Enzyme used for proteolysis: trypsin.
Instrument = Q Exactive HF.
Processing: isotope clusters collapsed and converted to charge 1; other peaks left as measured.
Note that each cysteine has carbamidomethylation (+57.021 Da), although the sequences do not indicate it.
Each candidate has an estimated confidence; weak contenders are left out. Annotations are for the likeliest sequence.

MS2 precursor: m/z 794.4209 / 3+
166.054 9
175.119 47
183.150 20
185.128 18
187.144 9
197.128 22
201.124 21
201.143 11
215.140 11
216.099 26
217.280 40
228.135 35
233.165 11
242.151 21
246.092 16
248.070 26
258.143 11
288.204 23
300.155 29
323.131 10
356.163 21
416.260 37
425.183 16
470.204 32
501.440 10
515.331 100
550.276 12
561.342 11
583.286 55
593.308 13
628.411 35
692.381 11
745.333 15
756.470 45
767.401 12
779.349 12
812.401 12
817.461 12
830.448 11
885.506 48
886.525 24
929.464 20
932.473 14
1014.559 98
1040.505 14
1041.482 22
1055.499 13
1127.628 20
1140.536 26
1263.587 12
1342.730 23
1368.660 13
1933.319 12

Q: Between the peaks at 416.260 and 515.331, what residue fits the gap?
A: That is a gap of 99.071, so it matches valine (V) (residue mass 99.068).

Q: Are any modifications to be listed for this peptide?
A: Yes, this peptide carries cyclisation to pyroglutamate on the N-terminus.

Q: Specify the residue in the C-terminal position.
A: That is arginine (R).

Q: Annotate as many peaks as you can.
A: 175.119: y1+ | 288.204: y2+ | 416.260: y3+ | 515.331: y4+ | 628.411: y5+ | 756.470: y6+ | 885.506: y7+ | 1014.559: y8+ | 1127.628: y9+ | 1342.730: y11+ | 356.163: b3+ | 470.204: b4+ | 583.286: b5+ | 812.401: b7+ | 197.128: a2+ | 201.124: VT internal | 216.099: TN internal | 228.135: NL internal | 242.151: LQ internal | 246.092: MN internal

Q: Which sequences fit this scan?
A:
  (pyro)-QLMNLQTQVTNLEEQIVQLR (confidence 0.99)

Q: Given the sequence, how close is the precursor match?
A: Compared with the calculated m/z (794.4213), the error amounts to -0.5 ppm.

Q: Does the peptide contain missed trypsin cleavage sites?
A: Zero.

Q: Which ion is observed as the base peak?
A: m/z 515.331 is assigned as y4+, that is, the last 4 residues (VQLR), charge 1+.

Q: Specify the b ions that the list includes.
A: b3, b4, b5 and b7.